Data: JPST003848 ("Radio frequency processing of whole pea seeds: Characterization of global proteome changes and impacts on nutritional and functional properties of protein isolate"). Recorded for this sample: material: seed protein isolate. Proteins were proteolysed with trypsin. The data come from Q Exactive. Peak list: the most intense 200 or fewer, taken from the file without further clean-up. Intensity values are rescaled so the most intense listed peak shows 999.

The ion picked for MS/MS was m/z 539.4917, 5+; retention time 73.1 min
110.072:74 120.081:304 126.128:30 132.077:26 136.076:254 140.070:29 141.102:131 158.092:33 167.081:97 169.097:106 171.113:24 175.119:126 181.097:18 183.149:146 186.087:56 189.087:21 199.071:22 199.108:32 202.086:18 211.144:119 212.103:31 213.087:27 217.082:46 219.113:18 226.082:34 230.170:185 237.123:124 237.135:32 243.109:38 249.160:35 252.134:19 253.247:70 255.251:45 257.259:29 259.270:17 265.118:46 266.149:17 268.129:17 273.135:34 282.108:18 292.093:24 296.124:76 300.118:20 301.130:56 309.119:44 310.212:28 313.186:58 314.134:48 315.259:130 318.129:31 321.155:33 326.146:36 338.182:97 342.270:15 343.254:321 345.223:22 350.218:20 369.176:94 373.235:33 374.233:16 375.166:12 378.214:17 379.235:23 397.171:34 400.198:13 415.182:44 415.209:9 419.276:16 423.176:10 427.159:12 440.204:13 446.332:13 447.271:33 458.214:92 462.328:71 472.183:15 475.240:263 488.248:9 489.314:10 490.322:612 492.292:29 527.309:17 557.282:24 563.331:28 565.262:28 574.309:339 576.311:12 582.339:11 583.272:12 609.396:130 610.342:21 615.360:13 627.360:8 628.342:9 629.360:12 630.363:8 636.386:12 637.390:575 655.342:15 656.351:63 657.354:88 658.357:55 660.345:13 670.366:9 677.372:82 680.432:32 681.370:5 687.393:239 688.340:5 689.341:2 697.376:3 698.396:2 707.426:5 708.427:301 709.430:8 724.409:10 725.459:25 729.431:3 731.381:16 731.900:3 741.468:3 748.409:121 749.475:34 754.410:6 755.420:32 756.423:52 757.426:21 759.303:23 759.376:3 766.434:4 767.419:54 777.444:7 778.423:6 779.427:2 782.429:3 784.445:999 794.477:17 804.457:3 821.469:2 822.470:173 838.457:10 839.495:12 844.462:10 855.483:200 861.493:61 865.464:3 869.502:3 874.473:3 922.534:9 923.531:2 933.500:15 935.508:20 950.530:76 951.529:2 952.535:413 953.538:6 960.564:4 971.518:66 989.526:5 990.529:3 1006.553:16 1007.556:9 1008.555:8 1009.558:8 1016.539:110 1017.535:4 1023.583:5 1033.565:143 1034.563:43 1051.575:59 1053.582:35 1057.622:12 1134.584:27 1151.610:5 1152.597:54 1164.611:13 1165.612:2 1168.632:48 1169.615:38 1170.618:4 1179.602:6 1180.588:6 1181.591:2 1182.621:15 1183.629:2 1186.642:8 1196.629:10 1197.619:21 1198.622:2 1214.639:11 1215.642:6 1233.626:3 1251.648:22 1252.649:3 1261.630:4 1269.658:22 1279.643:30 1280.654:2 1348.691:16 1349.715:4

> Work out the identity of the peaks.
y1 (175.119), y2 (338.182), y3 (475.240), y4 (574.309), y5 (687.393), y6 (784.445), y7 (855.483), y8 (952.535), y9 (1053.582), y10 (1182.621), y11 (1269.658), b1 (343.254), b2 (490.322), b3 (637.390), b4 (708.427), b5 (822.470), b6 (950.530), b7 (1051.575), b8 (1214.639), y1-NH3 (158.092), y2-NH3 (321.155), y3-NH3 (458.214), y4-NH3 (557.282), y5-NH3 (670.366), y6-NH3 (767.419), y7-NH3 (838.457), y8-NH3 (935.508), y10-H2O (1164.611), y11-H2O (1251.648), y12-H2O (1348.691), b5-H2O (804.457), b6-NH3 (933.500), b7-H2O (1033.565), b8-H2O (1196.629), b8-NH3 (1197.619), b19-H2O++ (1169.615), a1 (315.259), a2 (462.328), a3 (609.396), a4 (680.432), a5 (794.477), a6 (922.534), a7 (1023.583), a8 (1186.642), internal PA-CO (141.102), internal PA (169.097), internal TP-CO (171.113), internal TP-H2O (181.097), internal LP-CO (183.149), internal AN (186.087), internal SE-CO (189.087), internal SE-H2O (199.071), internal TP (199.108), internal LP (211.144), internal SE (217.082), internal FA (219.113), internal TY-CO (237.123), internal VH (237.135), internal NQ (243.109), internal TY (265.118), internal PAP (266.149), internal HY-CO (273.135), internal PSE-H2O (296.124), internal SET-H2O (300.118), internal HY (301.130), internal PLV (310.212), internal PSE (314.134), internal SET (318.129), internal LVH (350.218), internal PAPL (379.235), internal VHY (400.198), internal PSET (415.182), internal PLVH (447.271), internal PSETPA (583.272), internal PAPLVH (615.360), immonium H (110.072), immonium F (120.081), immonium Y (136.076), whole tag (230.170), reporter (126.128), b4 M+1 (709.430), a6 M+1 (923.531), b6 M+1 (951.529), y8 M+1 (953.538), b7-H2O M+1 (1034.563), y10-H2O M+1 (1165.612), y10 M+1 (1183.629), b8-NH3 M+1 (1198.622), b8 M+1 (1215.642), y11-H2O M+1 (1252.649)

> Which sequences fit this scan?
[TMT6plex]-IFFANQTYLPSETPAPLVHYR (confident, 99%)

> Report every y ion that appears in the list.
y1, y2, y3, y4, y5, y6, y7, y8, y9, y10 and y11.

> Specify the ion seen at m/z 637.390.
That peak, m/z 637.390, is b3: the first 3 residues (IFF), charge 1+.

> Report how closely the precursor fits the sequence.
The error is +0.2 ppm relative to the theoretical m/z of 539.4916.

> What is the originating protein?
Seed linoleate 9S-lipoxygenase-3 (LOX1.3, P09918, Pisum sativum), residues 163 to 183 (other genes whose proteins hold it: 1).